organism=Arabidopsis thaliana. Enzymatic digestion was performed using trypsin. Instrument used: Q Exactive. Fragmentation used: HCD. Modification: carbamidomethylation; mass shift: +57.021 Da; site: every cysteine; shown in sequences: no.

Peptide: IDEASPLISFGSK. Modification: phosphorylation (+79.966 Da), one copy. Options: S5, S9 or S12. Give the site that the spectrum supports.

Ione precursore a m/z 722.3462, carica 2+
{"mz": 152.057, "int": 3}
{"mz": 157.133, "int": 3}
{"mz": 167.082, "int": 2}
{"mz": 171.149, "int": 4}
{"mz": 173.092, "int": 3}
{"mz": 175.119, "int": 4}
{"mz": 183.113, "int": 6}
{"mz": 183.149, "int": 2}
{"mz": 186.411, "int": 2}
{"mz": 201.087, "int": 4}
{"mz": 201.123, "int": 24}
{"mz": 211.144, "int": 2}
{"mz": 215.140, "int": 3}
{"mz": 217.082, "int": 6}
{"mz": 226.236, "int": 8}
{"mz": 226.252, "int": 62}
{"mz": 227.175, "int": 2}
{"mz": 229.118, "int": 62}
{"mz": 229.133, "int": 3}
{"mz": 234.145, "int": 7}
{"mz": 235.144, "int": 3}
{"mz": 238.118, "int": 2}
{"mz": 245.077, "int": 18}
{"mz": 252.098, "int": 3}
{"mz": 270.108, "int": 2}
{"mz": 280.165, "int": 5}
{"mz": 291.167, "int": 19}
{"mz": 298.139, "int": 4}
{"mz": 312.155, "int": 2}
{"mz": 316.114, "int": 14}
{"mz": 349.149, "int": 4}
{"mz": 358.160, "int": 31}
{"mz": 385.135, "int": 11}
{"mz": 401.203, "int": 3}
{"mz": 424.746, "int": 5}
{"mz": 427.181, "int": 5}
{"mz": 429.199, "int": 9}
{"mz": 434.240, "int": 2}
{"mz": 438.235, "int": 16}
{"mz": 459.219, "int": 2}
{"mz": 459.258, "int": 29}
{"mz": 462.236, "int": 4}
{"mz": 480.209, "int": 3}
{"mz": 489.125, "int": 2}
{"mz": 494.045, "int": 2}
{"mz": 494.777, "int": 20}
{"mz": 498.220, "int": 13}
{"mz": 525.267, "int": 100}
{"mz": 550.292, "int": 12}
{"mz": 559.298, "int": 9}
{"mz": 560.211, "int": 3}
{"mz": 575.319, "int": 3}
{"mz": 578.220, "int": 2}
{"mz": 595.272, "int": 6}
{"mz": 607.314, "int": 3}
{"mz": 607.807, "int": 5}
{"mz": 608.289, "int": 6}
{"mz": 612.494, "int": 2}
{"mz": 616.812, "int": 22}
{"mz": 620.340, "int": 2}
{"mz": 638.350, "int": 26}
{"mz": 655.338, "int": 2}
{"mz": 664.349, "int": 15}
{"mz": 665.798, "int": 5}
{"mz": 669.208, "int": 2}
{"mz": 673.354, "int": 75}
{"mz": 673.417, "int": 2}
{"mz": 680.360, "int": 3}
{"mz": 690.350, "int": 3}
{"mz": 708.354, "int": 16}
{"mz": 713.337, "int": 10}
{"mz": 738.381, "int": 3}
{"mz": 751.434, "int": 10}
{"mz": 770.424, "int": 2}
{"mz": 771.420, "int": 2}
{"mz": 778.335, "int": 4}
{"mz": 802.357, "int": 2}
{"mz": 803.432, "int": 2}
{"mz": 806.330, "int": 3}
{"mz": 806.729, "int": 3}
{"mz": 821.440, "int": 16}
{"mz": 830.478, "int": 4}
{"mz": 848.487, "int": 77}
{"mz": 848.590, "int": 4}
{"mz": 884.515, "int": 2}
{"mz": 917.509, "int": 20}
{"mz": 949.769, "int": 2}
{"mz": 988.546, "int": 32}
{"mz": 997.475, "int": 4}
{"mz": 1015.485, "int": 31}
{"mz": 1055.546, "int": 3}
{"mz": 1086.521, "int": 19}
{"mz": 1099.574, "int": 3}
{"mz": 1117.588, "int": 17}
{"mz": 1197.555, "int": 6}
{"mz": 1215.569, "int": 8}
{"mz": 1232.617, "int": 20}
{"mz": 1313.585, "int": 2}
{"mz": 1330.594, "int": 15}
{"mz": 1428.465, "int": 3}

What is seen for y5 at 525.267, y6 at 638.350 and y8 at 848.487 fits S5 and does not fit S9. The modification must be on S5, not on S12, to fit y5 at 525.267, y6 at 638.350 and y8 at 848.487. The position is S5, as in IDEAS(+79.97)PLISFGSK.

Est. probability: 0.99
Ions assigned:
234.15 → y2 +SK
291.17 → y3 +G
438.24 → y4 +F
525.27 → y5 +S
638.35 → y6 +I
751.43 → y7 +L
848.49 → y8 +P
424.75 → y8++
1015.49 → y9 +S(+79.97)
1086.52 → y10 +A
1215.57 → y11 +E
608.29 → y11++
1330.59 → y12 +D
665.80 → y12++
229.12 → b2 +ID
358.16 → b3 +E
429.20 → b4 +A
806.33 → b7 +S(+79.97)PL
620.34 → y6-H2O
830.48 → y8-H2O
917.51 → y9-H3PO4
997.48 → y9-H2O
459.26 → y9-H3PO4++
988.55 → y10-H3PO4
494.78 → y10-H3PO4++
1117.59 → y11-H3PO4
1197.56 → y11-H2O
559.30 → y11-H3PO4++
1232.62 → y12-H3PO4
616.81 → y12-H3PO4++
498.22 → b5-H3PO4
595.27 → b6-H3PO4
708.35 → b7-H3PO4
821.44 → b8-H3PO4
1055.55 → b10-H3PO4
201.12 → a2
401.20 → a4
778.34 → a7
673.35 → parent-H3PO4++
713.34 → parent-H2O++
173.09 → internal EA-CO
183.15 → internal PL-CO
201.09 → internal EA
211.14 → internal PL
217.08 → internal DE-CO
227.18 → internal LI
245.08 → internal DE
316.11 → internal DEA